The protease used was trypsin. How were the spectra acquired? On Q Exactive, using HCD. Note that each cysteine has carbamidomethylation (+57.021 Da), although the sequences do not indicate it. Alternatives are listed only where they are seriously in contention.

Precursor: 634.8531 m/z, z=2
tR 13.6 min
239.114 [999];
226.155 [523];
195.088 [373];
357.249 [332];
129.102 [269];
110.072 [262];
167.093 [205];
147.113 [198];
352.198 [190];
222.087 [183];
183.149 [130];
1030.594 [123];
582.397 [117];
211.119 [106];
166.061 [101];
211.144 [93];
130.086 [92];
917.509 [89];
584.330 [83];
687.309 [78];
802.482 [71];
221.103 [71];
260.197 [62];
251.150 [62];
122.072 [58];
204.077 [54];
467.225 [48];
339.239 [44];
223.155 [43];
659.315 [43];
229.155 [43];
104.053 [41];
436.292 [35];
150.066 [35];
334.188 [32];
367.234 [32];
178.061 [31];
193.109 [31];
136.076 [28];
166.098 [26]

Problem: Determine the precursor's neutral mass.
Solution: 1267.692 Da, from (m/z − 1.00728) × 2.

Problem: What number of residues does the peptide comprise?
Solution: A total of 11 residues.

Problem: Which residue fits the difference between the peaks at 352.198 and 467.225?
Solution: Here the gap is 115.027, a match for aspartate (D) with its residue mass of 115.027.

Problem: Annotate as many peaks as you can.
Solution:
147.113	y1+ +K
260.197	y2+ +L
357.249	y3+ +P
582.397	y5+ +PK
802.482	y7+ +GY
917.509	y8+ +D
1030.594	y9+ +L
584.330	y10++ +H
239.114	b2+ +TH
352.198	b3+ +L
467.225	b4+ +D
687.309	b6+ +GY
129.102	y1-H2O+
130.086	y1-NH3+
339.239	y3-H2O+
221.103	b2-H2O+
334.188	b3-H2O+
211.119	a2+
659.315	a6+
183.149	internal PL-CO
211.144	internal PL
223.155	internal HL-CO
226.155	internal PK
251.150	internal HL
436.292	internal PKPL
110.072	immonium H
136.076	immonium Y

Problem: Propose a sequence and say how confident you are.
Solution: THLDGYPKPLK
P(correct): 99%

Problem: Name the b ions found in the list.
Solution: b2, b3, b4 and b6.

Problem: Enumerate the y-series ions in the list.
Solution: y1, y2, y3, y5, y7, y8, y9 and y10.